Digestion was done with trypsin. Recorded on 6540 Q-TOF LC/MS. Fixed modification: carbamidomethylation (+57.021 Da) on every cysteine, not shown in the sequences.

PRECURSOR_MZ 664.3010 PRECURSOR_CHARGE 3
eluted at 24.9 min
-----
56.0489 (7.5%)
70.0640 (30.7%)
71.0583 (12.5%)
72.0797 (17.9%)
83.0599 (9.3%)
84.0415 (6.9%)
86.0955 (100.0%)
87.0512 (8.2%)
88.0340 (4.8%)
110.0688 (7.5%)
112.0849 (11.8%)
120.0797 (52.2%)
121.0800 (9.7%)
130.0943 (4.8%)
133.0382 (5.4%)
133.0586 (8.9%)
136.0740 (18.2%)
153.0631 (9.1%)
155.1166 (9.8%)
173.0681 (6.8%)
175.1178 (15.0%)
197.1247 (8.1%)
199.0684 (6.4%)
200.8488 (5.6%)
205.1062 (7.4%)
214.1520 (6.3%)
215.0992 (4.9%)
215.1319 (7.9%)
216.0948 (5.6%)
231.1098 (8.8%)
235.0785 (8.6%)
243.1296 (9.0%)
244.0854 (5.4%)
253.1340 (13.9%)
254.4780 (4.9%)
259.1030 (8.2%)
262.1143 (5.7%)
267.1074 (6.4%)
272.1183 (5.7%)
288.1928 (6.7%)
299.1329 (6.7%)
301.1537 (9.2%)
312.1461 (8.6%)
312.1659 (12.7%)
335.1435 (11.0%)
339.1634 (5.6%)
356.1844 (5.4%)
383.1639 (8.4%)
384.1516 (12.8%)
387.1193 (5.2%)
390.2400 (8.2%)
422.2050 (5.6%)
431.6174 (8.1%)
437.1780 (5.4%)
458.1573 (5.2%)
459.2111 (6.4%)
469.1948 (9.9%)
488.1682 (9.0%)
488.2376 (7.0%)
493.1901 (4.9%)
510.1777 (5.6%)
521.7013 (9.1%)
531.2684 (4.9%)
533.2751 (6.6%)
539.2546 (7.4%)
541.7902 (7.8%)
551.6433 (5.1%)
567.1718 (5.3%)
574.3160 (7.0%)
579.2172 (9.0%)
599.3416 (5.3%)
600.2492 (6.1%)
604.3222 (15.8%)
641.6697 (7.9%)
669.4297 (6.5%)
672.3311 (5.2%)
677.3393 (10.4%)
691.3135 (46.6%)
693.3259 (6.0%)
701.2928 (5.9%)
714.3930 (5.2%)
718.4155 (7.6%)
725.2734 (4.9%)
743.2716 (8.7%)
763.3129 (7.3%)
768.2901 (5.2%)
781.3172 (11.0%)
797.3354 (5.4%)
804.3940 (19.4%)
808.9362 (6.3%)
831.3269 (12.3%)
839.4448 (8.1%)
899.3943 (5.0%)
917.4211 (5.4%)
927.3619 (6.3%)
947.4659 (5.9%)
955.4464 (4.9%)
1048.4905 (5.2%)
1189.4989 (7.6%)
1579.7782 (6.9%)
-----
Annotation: 175.12 y1 +R, 335.14 y2 +C, 691.31 y5 +ENL, 804.39 y6 +I, 384.15 b3 +YYG, 831.33 b7, 299.13 a2, 86.10 imm(L/I), 112.08 imm(R-NH3), 120.08 imm(F), 136.07 imm(Y)
Peptide call: YYGGNEFIDQIENLCR 90%
Modified residues: only the fixed ones
Monoisotopic mass: 1989.8891 Da
Precursor mass error: -4.0 ppm
Bond coverage: 6 of 15
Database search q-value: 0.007